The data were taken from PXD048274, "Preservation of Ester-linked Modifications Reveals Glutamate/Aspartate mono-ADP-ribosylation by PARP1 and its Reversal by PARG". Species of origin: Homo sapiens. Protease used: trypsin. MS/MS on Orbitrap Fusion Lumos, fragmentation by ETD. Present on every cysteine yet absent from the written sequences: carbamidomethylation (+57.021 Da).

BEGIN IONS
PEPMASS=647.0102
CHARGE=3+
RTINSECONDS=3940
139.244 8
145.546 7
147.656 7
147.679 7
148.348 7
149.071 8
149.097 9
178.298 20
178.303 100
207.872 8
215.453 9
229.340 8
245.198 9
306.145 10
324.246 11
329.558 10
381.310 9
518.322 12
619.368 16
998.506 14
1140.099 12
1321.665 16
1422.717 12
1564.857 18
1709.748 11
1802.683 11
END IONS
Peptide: MVEEVQKHSVHTLVFR
Confidence: 60%
Neutral mass: 1938.009 Da
Interpreted peaks:
z4 518.32
z5 619.37
c8 998.51
c11 1321.67
c12 1422.72
z13+H 1564.86